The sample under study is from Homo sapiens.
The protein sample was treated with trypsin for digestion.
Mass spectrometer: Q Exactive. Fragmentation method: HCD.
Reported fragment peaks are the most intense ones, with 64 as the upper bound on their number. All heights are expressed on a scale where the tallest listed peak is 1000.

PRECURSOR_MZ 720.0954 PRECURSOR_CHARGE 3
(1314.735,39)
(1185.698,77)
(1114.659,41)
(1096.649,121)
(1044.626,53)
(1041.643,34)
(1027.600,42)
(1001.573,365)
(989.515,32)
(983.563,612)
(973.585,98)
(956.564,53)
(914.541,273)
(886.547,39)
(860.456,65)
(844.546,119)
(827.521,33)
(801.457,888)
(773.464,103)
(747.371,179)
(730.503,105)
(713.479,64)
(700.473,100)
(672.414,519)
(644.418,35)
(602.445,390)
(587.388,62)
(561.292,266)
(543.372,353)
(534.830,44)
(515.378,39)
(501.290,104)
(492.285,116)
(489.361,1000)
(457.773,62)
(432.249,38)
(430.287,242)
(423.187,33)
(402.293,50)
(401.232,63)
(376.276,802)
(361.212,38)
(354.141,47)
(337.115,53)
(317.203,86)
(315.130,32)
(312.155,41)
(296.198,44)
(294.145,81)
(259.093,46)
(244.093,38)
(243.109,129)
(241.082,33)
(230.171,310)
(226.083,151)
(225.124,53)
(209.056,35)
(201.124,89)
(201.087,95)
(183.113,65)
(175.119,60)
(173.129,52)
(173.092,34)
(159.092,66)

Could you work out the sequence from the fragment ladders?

The precursor at m/z 720.0954 with charge 3+ has a neutral mass of 2157.264 Da.

y series, C-terminal end first, starting from the mass of water plus a proton (19.018):
y1 376.276: +357.258 = K(+229.16)
y2 489.361: +113.085 = L/I
y3 602.445: +113.084 = L/I
y4 730.503: +128.058 = Q
y5 844.546: +114.043 = N
y6 973.585: +129.039 = E
y7 1044.626: +71.041 = A
Taking the last y ion from MH+ leaves 1113.65 = a gap of unknown composition

From a start of one proton (1.007), the b ions read from the N-terminal end:
b1 317.203: +316.196 = S with the terminal +229.16
b2 430.287: +113.084 = L/I
b3 543.372: +113.085 = L/I
b4 672.414: +129.042 = E
b5 801.457: +129.043 = E
b6 914.541: +113.084 = L/I
b7 1001.573: +87.032 = S
b8 1114.659: +113.086 = L/I
b9 1185.698: +71.039 = A
b10 1314.735: +129.037 = E

Calculated mass 2157.266 Da; matched peptide (tmt)-SLLEELSLAENQLLK(tmt). The steps do not tell L from I, so the letters chosen there are not shown by the ladders.

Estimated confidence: 0.99
Fragment ions: 173.092 -> internal AE-CO, 173.129 -> internal LS-CO, 183.113 -> internal LS-H2O, 201.087 -> internal AE, 201.124 -> internal LS, 226.083 -> internal EN-H2O, 230.171 -> tag ion, 241.082 -> internal EE-H2O, 243.109 -> internal NQ, 244.093 -> internal EN, 259.093 -> internal EE, 315.130 -> internal AEN, 317.203 -> b1, 376.276 -> y1, 402.293 -> a2, 430.287 -> b2, 489.361 -> y2, 515.378 -> a3, 543.372 -> b3, 602.445 -> y3, 644.418 -> a4, 672.414 -> b4, 713.479 -> y4-NH3, 730.503 -> y4, 773.464 -> a5, 801.457 -> b5, 827.521 -> y5-NH3, 844.546 -> y5, 886.547 -> a6, 914.541 -> b6, 956.564 -> y6-NH3, 973.585 -> y6, 983.563 -> b7-H2O, 1001.573 -> b7, 1027.600 -> y7-NH3, 1044.626 -> y7, 1096.649 -> b8-H2O, 1114.659 -> b8, 1185.698 -> b9, 1314.735 -> b10